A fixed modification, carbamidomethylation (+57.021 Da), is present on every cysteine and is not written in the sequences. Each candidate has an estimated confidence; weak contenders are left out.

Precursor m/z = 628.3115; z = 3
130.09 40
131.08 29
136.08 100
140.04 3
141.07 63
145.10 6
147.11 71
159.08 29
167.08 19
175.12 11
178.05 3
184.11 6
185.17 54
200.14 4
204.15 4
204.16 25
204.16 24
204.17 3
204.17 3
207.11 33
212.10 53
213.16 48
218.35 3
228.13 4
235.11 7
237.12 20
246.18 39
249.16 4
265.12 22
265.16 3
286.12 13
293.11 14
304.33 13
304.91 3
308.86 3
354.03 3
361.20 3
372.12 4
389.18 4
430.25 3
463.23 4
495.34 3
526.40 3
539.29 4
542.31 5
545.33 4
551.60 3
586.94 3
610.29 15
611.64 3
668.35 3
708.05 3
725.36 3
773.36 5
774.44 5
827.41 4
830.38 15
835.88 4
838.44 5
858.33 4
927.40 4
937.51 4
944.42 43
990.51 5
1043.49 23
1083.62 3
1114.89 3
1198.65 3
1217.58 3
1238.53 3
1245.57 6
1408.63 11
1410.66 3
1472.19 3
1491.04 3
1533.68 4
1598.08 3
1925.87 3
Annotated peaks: 147.11 is y1, 246.18 is y2, 545.33 is y5, 1083.62 is y10, 542.31 is y10 2+, 1198.65 is y11, 827.41 is y14 2+, 159.08 is b2, 130.09 is y1-NH3, 141.07 is b2-H2O, 212.10 is b3-H2O, 131.08 is a2, 185.17 is internal IV-CO, 207.11 is internal AY-CO, 213.16 is internal IV, 235.11 is internal AY, 265.12 is internal YE-CO, 293.11 is internal YE, 136.08 is imm(Y)
Potential peptides: {"GTAYEYDGPRVEEGIVK": "high, 90%"}
Mods: none
Formula: C83H127N21O29
Monoisotopic mass: 1881.9109 Da
Precursor error: +1.0 ppm
Bonds covered: 7 of 16
Observed mass: 1881.913 Da

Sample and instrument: Peptides were produced with trypsin as the protease. Data were collected on Q Exactive.